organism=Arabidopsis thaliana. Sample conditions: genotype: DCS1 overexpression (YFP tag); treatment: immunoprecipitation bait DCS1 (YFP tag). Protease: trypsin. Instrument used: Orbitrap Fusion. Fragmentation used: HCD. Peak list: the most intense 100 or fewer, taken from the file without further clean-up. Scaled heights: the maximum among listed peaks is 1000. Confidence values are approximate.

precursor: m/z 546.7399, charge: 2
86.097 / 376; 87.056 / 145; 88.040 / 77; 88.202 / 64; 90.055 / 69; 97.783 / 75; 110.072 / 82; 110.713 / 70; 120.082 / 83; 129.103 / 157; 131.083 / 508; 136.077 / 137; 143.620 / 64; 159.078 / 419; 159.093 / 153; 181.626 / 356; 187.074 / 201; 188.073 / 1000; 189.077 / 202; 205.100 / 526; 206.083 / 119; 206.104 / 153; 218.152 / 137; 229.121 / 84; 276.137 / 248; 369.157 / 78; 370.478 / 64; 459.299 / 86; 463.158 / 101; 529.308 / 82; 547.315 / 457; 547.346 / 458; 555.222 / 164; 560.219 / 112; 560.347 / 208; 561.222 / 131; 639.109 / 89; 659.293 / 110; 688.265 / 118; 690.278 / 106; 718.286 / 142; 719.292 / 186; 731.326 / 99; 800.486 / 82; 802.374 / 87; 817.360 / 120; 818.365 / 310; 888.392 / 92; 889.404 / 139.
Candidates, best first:
- SADSGHYVAW (confidence 99%)
Modifications: none
Monoisotopic mass: 1091.4672 Da
Mass error: -1.8 ppm
Matched intensity: 31%
Backbone bonds with an ion: 5 of 9
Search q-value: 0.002
Residues whose order the peaks leave open: S1-A2, D3-H6
Peak labels: 205.100 y1; 276.137 y2; 159.078 b2; 555.222 b6; 718.286 b7; 817.360 b8; 888.392 b9; 131.083 a2; 88.040 D immonium; 110.072 H immonium; 136.077 Y immonium; 159.093 W immonium; 206.104 y1 13C